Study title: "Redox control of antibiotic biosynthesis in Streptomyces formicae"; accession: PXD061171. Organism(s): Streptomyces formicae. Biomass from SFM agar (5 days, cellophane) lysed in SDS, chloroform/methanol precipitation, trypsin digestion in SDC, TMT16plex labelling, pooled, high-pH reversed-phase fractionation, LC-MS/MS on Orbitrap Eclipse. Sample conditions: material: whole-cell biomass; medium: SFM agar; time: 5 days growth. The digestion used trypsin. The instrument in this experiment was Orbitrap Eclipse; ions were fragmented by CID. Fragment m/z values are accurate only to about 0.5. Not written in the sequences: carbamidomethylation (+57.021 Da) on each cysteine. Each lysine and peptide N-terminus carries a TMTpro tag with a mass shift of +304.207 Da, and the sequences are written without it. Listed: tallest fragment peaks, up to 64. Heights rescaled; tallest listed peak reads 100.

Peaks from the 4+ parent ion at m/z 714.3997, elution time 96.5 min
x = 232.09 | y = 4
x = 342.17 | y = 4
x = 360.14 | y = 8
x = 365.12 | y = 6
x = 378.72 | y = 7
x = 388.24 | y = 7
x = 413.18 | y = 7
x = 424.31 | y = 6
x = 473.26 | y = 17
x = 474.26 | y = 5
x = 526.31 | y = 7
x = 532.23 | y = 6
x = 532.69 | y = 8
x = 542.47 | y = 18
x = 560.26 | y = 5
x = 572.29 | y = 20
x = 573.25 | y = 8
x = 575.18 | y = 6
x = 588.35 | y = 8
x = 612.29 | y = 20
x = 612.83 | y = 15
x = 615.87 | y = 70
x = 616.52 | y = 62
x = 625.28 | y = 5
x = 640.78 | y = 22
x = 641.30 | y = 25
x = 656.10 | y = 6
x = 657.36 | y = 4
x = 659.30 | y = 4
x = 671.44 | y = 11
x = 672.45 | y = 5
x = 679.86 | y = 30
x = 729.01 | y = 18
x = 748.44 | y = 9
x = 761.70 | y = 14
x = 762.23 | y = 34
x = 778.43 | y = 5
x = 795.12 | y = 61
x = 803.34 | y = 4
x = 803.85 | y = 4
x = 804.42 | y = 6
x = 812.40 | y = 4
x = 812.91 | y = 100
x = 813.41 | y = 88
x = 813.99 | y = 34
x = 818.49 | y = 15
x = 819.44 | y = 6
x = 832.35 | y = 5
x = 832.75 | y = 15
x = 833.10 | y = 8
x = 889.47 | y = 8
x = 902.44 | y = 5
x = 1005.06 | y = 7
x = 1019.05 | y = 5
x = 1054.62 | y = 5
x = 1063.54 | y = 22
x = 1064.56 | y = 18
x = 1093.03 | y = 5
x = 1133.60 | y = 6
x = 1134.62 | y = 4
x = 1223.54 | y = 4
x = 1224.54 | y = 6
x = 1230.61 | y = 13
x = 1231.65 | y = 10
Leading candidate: VALCVDDDKPPFAFVVLQGR, probability 99%
Modified residues: only the fixed ones | Monoisotopic mass: 2853.5708 Da | Backbone bonds with an ion: 11 of 19 | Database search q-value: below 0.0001 | Source protein: Pyridoxamine 5'-phosphate oxidase N-terminal domain-containing protein (KY5_0535, A0A291Q203) | Protein positions: 66-85 | Organism: Streptomyces formicae
Fragment matches:
m/z 232.09: y2
m/z 342.17: y3-H2O
m/z 360.14: y3
m/z 473.26: y4
m/z 474.26: y4 iso1
m/z 572.29: y5
m/z 573.25: y5 iso1
m/z 588.35: b3
m/z 615.87: y11++
m/z 671.44: y6
m/z 672.45: y6 iso1
m/z 748.44: b4
m/z 812.91: b9++
m/z 818.49: y7
m/z 819.44: y7 iso1
m/z 889.47: y8
m/z 1019.05: b13++
m/z 1133.60: y10
m/z 1134.62: y10 iso1
m/z 1230.61: y11
m/z 1231.65: y11 iso1